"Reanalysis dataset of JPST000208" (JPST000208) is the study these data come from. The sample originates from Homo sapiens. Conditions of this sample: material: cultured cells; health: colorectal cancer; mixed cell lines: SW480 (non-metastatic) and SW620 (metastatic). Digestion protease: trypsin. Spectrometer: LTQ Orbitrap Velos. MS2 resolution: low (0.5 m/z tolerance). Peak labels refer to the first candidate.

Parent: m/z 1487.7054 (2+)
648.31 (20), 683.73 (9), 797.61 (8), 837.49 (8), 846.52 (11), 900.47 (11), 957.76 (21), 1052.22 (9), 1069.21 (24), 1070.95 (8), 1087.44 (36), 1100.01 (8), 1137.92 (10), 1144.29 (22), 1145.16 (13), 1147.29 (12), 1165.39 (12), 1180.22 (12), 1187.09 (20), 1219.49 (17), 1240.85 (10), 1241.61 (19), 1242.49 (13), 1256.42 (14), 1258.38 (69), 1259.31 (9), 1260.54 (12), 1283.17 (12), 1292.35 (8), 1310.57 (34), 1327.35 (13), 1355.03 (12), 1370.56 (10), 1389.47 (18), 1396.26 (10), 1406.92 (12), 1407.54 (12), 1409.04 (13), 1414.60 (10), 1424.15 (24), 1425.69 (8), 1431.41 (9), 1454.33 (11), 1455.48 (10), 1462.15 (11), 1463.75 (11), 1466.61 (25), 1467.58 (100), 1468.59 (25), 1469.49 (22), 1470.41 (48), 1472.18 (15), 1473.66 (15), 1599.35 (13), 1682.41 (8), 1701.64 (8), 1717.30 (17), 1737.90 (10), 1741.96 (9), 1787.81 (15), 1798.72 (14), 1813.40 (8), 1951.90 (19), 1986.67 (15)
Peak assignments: {"y6": 837.49, "y8": 1087.44, "y9": 1144.29, "y10": 1258.38, "y13": 1599.35, "y15": 1787.81, "y21 2+": 1292.35, "y12-NH3": 1467.58, "b10-H2O": 1256.42, "y8-H2O or b18 2+": 1069.21, "y9 M+1": 1145.16, "y10 M+1": 1259.31, "y12-NH3 M+1": 1468.59}
What it could be:
#1 YKVEYPIMYSTDPENGHIFNC(cam)IQR (prob. 90%)
Theoretical neutral mass: 2973.3789 Da | Mass error: +5.8 ppm | Bonds covered: 7 of 23 | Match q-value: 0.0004 | Source protein: Glutathione S-transferase 3, mitochondrial (MGST3, O14880) | Protein positions: 36-59 | Taxon: Homo sapiens | Stretches of unproven order: Y1-V3, E4-Y9, S10-T11, D12-E14, H17-I18, F19-R24